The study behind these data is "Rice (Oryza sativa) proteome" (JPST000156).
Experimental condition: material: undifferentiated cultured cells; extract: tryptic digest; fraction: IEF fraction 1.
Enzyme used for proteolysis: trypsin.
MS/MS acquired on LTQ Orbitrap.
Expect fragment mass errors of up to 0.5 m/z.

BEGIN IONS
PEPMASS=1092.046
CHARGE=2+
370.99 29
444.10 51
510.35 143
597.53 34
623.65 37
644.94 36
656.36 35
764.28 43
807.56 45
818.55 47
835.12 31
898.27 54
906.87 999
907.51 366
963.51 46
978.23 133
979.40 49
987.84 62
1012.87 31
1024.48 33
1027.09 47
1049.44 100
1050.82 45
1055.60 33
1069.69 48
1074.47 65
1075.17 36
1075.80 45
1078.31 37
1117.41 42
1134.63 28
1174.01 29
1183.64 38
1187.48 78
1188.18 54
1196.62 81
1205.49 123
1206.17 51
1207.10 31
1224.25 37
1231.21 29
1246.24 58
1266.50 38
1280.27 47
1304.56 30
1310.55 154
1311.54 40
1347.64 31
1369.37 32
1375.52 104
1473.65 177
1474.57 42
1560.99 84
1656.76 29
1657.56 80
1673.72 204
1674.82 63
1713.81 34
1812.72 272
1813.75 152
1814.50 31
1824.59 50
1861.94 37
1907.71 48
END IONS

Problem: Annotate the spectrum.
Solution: b4 370.99, y4 510.35, y16^2 906.87, y17^2 963.51, y9 978.23, y9 iso1 979.40, y10 1049.44, b10-NH3 1117.41, b10 1134.63, b11-H2O 1187.48, y11 1196.62, b11 1205.49, y12 1310.55, y12 iso1 1311.54, a13 1347.64, b13 1375.52, y13 1473.65, y13 iso1 1474.57, b16-NH3 1656.76, b16 1673.72, b16 iso1 1674.82, y16 1812.72, y16 iso1 1813.75

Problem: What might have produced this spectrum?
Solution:
1. GEAIPLEYNFAGLNAISFEK, firm, 99%

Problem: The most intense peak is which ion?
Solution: m/z 906.87 is y16^2: the last 16 residues (PLEYNFAGLNAISFEK), charge 2+.

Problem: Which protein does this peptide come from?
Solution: CAF17 C-terminal domain-containing protein (OsJ_20031, B9FRD2), residues 463 to 482 (shared; other genes: 1).

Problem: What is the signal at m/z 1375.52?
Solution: For m/z 1375.52, the assignment is b13: the first 13 residues (GEAIPLEYNFAGL), charge 1+.

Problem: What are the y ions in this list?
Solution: y4, y9, y10, y11, y12, y13, y16 and y17.